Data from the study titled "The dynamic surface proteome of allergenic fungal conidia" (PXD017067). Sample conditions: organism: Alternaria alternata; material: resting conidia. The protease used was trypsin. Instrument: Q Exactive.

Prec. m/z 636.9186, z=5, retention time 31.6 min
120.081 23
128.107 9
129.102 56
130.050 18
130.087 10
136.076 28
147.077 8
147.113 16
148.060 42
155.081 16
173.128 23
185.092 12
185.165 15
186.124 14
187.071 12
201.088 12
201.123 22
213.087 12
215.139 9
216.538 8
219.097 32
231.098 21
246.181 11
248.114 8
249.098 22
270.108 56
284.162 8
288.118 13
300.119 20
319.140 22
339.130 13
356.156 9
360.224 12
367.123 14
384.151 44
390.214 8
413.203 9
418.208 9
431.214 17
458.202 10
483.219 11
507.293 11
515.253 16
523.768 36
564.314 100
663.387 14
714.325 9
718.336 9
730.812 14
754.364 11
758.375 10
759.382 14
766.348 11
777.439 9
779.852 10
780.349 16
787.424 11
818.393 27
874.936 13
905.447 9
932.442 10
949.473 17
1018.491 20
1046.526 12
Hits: {"VTTEVKSVEMHHEQLTEGVPGDNVGFNVK": "99%"}
PTMs: none
Elemental formula: C137H218N38O47S
Mass error: +0.3 ppm
Explained intensity: 57%
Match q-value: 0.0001
Measured neutral mass: 3179.557 Da
Residues whose order the peaks leave open: V1-T2, T3-E4, V5-E13, T16-G18, G21-N23
Ions assigned:
F immonium 120.081
y1-18 129.102
y1-17 130.087
y1 147.113
a2 173.128
b2 201.123
y2 246.181
internal PGD 270.108
b3-18 284.162
internal TEG 288.118
internal GFN 319.140
y3 360.224
internal PGDN 384.151
b4-18 413.203
internal NVGF 418.208
b4 431.214
internal PGDNV 483.219
y4 507.293
y10-17(2+) 515.253
y10(2+) 523.768
y5 564.314
y6 663.387
b13(2+) 754.364
b14(2+) 818.393
b15(2+) 874.936
y9-17 932.442
y9 949.473
b18(2+) 1018.491
y10 1046.526